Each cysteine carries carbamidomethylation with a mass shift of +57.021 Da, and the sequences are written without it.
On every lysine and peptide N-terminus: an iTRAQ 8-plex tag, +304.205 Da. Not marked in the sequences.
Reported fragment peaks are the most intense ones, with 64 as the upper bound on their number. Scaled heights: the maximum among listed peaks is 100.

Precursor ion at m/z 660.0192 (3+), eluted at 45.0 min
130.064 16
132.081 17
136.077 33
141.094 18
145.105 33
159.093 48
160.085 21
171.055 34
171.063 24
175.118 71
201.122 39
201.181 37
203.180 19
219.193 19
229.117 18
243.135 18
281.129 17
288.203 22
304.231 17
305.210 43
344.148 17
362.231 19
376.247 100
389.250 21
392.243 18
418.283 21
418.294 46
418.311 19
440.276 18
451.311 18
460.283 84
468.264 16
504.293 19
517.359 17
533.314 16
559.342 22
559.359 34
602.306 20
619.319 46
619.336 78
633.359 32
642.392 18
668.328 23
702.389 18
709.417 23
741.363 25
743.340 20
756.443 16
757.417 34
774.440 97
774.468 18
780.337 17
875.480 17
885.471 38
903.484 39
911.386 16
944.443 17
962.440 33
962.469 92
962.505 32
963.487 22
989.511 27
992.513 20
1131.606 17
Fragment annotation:
175.118: y1
288.203: y2
389.250: y3
460.283: y4
559.359: y5
774.440: y7
903.484: y8
1131.606: y10
376.247: b1
619.336: b3
962.469: b6
642.392: y6-H2O
756.443: y7-H2O
757.417: y7-NH3
885.471: y8-H2O
602.306: b3-NH3
201.122: int TV
229.117: int DL
243.135: int LE
305.210: cleaved tag
Proposed peptide: AQDLDDLENTVATLR
Chance of being right: 0.99
Modifications: only the fixed ones | Elemental formula: C76[13C]7H140N23[15N]O31 | Monoisotopic mass: 1977.0322 Da | Precursor error: +1.8 ppm | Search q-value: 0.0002 | Source protein: Leucine zipper transcription factor-like protein 1 (Lztfl1, Q9JHQ5) | Species: Mus musculus | Stretches of unproven order: Q2-D3, L4-D5, N9-T10

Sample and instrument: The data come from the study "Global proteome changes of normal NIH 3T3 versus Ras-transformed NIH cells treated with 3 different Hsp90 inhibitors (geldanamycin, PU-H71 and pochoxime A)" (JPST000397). Species sampled: Mus musculus. Sample details: material: cultured fibroblast cells; time: 24 h treatment; medium: DMEM with 10% fetal bovine serum; mixed in run: normal NIH-3T3 and Ras-transformed NIH-3T3 cells treated with vehicle (DMSO), geldanamycin, PU-H71 or pochoxime A. Enzyme: trypsin. The mass spectrometer used for acquisition was TripleTOF 5600.